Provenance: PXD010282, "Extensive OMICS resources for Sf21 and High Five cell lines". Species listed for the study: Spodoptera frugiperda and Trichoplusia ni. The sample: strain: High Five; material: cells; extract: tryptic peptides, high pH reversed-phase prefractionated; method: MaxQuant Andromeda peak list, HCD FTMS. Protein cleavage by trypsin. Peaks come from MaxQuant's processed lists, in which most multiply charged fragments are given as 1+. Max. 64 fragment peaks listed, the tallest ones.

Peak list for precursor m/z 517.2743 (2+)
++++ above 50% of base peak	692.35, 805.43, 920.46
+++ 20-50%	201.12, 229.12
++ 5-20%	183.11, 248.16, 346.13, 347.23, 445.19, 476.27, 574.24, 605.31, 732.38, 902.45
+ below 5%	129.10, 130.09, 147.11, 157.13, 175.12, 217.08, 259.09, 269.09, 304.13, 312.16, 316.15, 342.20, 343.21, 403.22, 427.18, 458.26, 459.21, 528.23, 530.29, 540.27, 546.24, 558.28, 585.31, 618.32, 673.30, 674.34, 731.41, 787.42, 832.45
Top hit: IDISEEVTK
Confidence in the match: 0.99
Modifications: none
Molecular formula: C44H76N10O18
Bonds covered: 8 of 8
Source protein: Protein suppressor of sable isoform X1 (LOC113498579, A0A7E5W1C9)
Protein positions: 737-745
Organism: Trichoplusia ni
Neutral mass: 1032.534 Da
Ions assigned:
y8	920.46
y7	805.43
y6	692.35
b2	229.12
a2	201.12
y2	248.16
y5	605.31
internal SEE	346.13
y4	476.27
y3	347.23
y8-H2O	902.45
internal DISE	445.19
internal ISEE	459.21
y7-H2O	787.42
y1	147.11
y6-H2O	674.34
internal SE	217.08
b5	558.28
b3	342.20
y4-H2O	458.26
y1-H2O	129.10
b5-H2O	540.27
a5	530.29
internal EE	259.09
internal DIS	316.15
y1-NH3	130.09
y7(2+)	403.22